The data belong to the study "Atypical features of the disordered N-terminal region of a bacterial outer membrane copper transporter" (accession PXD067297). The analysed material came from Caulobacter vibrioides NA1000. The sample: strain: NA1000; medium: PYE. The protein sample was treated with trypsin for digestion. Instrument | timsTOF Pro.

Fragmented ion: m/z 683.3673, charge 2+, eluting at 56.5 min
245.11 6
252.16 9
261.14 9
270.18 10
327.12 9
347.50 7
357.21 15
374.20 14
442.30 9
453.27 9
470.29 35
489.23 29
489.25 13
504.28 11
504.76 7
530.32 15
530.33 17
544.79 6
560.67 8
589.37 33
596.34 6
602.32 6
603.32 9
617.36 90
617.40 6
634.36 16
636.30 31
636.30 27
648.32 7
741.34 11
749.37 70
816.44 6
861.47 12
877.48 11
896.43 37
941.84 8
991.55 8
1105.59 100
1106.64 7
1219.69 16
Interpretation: DKLIFPYLDLE [secure]
Elemental formula: C66H100N12O19 | Calculated monoisotopic mass: 1364.7228 Da | Cleavages seen: 5 of 10 | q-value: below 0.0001 | Protein: Isocitrate dehydrogenase [NADP] (CCNA_02607, A0A0H3C9I5) | Residues: 28-38 | Taxon: Caulobacter vibrioides | Specificity: one end was not made by the enzyme | Stretches of unproven order: D1-L3, P6-Y7, L8-D9, L10-E11
Fragment ions: 261.14: y2 | 357.21: b3 | 374.20: int(PYL) | 453.27: b4-NH3 | 470.29: b4 | 489.23: int(PYLD) | 489.25: y4 | 544.79: b9-NH3^2 | 589.37: a5 | 617.36: b5 | 749.37: y6 | 877.48: b7 | 896.43: y7 | 1105.59: b9